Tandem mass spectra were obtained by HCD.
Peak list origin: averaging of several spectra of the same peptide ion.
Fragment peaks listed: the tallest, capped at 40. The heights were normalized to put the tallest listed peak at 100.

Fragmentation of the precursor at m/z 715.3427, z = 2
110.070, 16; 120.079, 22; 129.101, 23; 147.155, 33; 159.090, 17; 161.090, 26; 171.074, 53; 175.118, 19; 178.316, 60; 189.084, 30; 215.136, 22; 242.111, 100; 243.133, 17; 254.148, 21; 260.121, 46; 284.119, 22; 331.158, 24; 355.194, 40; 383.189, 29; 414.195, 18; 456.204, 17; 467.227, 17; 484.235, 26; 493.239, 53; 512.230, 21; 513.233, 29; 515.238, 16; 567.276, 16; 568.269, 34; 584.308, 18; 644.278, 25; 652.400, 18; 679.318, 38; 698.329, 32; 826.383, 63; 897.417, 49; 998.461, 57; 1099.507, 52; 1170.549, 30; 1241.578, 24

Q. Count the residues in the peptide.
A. 14 residues long.

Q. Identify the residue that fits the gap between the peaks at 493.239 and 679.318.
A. Peak-to-peak difference 186.079; matches tryptophan (W), residue mass 186.079.

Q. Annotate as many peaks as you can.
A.
| m/z | ion |
|---|---|
| 493.239 | y_5 |
| 679.318 | y_6 |
| 826.383 | y_7 |
| 897.417 | y_8 |
| 998.461 | y_9 |
| 1099.507 | y_10 |
| 1170.549 | y_11 |
| 1241.578 | y_12 |
| 189.084 | b_2 |
| 260.121 | b_3 |
| 331.158 | b_4 |
| 129.101 | y_1-H2O |
| 171.074 | b_2-H2O |
| 242.111 | b_3-H2O |
| 414.195 | b_5-H2O |
| 515.238 | b_6-H2O |
| 161.090 | a_2 |
| 120.079 | imm(F) |
| 159.090 | imm(W) |

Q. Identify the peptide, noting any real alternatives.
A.
1. TSAATTAFWSGMAK [99%]

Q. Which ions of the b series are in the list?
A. b2, b3 and b4.

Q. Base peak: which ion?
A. m/z 242.111 is identified as b_3-H2O, representing the first 3 residues (TSA), charge 1+ after loss of water.

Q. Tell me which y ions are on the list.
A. y5, y6, y7, y8, y9, y10, y11 and y12.

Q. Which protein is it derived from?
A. Elongation factor G (fusA, P0A6M8), residues 64 to 77.